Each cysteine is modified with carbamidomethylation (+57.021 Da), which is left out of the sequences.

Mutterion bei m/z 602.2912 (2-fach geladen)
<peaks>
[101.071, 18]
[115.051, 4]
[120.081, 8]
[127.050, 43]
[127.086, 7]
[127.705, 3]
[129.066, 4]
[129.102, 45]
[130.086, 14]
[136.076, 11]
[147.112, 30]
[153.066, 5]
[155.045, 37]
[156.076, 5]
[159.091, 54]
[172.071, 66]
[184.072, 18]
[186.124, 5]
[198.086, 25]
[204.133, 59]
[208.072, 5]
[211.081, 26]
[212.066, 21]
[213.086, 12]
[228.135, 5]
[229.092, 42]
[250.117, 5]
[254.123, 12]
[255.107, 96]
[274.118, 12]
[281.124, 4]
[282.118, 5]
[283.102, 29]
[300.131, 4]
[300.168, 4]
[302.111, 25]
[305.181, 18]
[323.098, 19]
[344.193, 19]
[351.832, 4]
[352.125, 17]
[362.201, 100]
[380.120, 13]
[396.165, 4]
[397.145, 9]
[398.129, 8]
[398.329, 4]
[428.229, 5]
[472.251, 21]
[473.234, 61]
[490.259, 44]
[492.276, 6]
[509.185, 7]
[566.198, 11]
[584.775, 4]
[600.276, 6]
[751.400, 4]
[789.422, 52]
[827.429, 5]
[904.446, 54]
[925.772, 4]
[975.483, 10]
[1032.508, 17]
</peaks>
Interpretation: GNGADWLQGTGK, probability 99%
Modified residues: none | Precursor mass error: -0.1 ppm | Backbone bonds with an ion: 9 of 11 | Precursor neutral mass: 1202.568 Da | Order not fixed by the main ion series: G1-N2, W6-L7
Fragment matches:
101.071 immonium Q
129.066 internal GA
129.102 y1-H2O
130.086 y1-NH3
147.112 y1
155.045 b2-NH3
159.091 immonium W
172.071 b2
186.124 y2-H2O
204.133 y2
211.081 b3-H2O
212.066 b3-NH3
229.092 b3
274.118 internal DW-CO
282.118 b4-H2O
283.102 b4-NH3
300.131 b4
300.168 internal WL
302.111 internal DW
305.181 y3
344.193 y4-H2O
362.201 y4
397.145 b5-H2O
398.129 b5-NH3
428.229 internal WLQ
472.251 y5-H2O
473.234 y5-NH3
490.259 y5
789.422 y7
904.446 y8
975.483 y9
1032.508 y10

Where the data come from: Enzyme used for proteolysis: trypsin. The experiment used Q Exactive as its mass spectrometer. Peaks come from MaxQuant's processed lists, in which most multiply charged fragments are given as 1+.